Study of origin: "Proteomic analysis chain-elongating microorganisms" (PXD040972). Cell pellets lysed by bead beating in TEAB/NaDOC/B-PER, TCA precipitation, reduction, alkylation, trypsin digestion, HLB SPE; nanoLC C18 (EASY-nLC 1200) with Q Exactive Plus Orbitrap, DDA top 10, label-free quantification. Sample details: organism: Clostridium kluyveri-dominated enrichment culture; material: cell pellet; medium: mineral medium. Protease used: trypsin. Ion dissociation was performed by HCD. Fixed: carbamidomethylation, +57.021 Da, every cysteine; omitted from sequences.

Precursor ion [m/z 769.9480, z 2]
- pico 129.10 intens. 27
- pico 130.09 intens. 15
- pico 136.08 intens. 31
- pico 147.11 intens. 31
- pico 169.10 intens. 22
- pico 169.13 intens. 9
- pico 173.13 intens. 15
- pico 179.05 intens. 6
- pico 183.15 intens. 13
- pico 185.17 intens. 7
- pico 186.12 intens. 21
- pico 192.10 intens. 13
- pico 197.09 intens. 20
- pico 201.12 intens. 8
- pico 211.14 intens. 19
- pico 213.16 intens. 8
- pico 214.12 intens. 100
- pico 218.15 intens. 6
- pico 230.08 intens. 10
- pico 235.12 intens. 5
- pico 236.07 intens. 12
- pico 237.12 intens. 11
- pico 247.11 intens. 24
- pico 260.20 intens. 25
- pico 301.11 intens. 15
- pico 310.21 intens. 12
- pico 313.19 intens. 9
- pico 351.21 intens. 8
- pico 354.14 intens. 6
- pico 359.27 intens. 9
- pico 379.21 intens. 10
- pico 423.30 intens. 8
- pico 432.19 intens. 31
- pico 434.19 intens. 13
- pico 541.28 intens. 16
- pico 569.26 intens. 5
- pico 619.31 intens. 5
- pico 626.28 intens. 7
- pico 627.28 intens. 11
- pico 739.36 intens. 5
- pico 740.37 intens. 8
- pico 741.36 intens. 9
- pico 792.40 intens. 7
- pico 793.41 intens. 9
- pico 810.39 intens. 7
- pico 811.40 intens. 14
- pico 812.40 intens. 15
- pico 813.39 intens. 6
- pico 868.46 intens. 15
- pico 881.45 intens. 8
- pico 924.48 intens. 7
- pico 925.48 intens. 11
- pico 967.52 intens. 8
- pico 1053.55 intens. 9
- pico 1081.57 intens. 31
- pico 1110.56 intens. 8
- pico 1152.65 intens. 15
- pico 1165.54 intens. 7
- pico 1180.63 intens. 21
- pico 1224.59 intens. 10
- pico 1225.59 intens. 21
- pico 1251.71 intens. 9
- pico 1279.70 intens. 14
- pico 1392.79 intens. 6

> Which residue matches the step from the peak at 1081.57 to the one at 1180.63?
Observed difference: 99.06. Matching residue: valine (V). Residue mass: 99.07.

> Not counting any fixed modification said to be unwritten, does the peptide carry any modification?
None to report.

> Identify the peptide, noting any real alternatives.
TVGIRPEDVNVVLK, 0.99

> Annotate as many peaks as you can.
b10 (1081.57) | y1 (147.11) | y1-H2O (129.10) | y2 (260.20) | b11 (1180.63) | b10++ (541.28) | b8 (868.46) | a2 (173.13) | y1-NH3 (130.09) | b12 (1279.70) | a12 (1251.71) | int(VNV) (313.19) | y3 (359.27) | b9 (967.52) | b2 (201.12) | b13 (1392.79)

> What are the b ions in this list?
b2, b8, b9, b10, b11, b12 and b13.

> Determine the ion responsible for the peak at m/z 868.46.
The m/z 868.46 peak is b8, meaning the first 8 residues (TVGIRPED), charge 1+.